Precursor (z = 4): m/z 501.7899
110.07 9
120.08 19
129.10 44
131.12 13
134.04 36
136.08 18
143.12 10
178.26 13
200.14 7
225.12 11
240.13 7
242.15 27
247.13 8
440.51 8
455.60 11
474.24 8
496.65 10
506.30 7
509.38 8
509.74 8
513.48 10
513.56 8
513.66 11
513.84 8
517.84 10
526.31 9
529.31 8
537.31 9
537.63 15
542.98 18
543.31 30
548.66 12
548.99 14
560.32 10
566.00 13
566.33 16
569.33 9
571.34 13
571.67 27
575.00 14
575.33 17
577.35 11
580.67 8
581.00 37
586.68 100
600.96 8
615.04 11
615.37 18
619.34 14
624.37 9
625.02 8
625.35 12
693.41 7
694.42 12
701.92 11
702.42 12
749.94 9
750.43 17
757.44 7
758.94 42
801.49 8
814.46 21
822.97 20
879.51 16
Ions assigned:
* 134.04 = y1
* 247.13 = y2
* 242.15 = b2
* 701.92 = b11++
* 548.66 = b13+++
* 879.51 = b14++
* 586.68 = b14+++
* 624.37 = b15+++
* 560.32 = y9-NH3++
* 225.12 = b2-NH3
* 110.07 = Imm-H
* 548.99 = b13+++ M+1
* 702.42 = b11++ M+1
Leading candidate: IQEKLQQLKRHIQNID (fairly confident, 90%)
Chemical formula: C87H150N28O26
Intensity explained: 28%
Bonds covered: 5 of 15
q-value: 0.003
Protein match: Apolipoprotein B-100 (APOB, P04114)
Organism: Homo sapiens
Observed mass: 2003.130 Da

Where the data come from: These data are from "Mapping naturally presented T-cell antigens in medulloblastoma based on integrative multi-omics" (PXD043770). Species sampled: Homo sapiens. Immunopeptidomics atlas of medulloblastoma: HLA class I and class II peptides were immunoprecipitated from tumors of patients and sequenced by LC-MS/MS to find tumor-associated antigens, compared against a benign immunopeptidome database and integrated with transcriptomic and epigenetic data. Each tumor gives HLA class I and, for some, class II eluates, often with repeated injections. Sample details: material: brain tumor tissue; clinical group: medulloblastoma; extract: HLA class II immunoprecipitation (Tü39 and L243). Proteolytic digestion was not part of the sample preparation. The fragmentation method was HCD, and the measurements were made on Orbitrap Fusion Lumos.